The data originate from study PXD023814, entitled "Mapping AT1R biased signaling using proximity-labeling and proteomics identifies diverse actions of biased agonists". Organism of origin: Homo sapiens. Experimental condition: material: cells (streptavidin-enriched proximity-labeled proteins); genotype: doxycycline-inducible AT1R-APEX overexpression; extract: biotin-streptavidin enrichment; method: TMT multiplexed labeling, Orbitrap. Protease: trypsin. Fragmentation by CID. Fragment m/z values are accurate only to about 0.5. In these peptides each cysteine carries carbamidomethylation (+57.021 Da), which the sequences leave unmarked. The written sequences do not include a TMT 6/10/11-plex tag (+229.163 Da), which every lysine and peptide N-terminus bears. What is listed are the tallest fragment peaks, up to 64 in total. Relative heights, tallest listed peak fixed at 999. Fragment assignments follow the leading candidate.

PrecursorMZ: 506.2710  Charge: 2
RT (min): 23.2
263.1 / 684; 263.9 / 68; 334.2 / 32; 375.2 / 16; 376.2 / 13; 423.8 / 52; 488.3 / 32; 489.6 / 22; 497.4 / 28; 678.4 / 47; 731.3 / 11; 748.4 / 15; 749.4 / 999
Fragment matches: {"263.1": "y2", "749.4": "b5", "497.4": "precursor-H2O^2+"}
Likeliest peptide: EGIGYPF
Certainty: 0.60
Other contenders: none found
Measured neutral mass: 1010.527 Da